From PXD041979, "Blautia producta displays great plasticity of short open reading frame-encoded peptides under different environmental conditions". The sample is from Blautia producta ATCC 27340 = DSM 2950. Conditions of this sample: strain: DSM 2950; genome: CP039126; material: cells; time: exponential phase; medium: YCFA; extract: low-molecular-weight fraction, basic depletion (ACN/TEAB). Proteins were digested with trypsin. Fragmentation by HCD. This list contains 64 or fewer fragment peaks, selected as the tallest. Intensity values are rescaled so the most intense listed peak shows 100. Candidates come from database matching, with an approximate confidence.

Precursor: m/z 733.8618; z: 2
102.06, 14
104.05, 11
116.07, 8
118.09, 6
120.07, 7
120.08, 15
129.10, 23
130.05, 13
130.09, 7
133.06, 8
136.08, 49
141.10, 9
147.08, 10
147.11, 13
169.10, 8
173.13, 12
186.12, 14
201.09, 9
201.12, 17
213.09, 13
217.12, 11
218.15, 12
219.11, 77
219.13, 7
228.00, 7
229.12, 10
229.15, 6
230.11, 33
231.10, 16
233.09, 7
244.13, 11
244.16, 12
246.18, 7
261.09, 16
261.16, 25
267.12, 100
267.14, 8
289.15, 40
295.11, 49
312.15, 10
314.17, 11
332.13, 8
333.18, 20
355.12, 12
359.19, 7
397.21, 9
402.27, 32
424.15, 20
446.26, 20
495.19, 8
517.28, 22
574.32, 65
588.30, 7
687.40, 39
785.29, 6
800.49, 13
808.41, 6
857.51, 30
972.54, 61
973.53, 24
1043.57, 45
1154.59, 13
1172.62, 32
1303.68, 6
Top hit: YMEAN(+0.98)GLLGN(+0.98)GVVK
Probability: 0.99
Mods: deamidation on N5 and deamidation on N10 | Molecular formula: C64H103N15O22S | Calculated monoisotopic mass: 1465.7123 Da | Precursor mass error: -2.2 ppm | Bond coverage: 10 of 13 | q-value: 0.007 | Source protein: Uncharacterized protein (GXM18_17990, A0ABX6JAQ5) | Protein's organism: Blautia producta
Ion assignments:
mz,ion
102.06,imm. E
104.05,imm. M
129.10,y1-H2O
130.09,y1-NH3
136.08,imm. Y
147.11,y1
201.09,internal EA
229.15,y2-NH3
233.09,internal ME-CO
246.18,y2
261.09,internal ME
267.12,a2
295.11,b2
332.13,internal MEA
402.27,y4
424.15,b3
495.19,b4
574.32,y6
687.40,y7
800.49,y8
857.51,y9
972.54,y10
1043.57,y11
1172.62,y12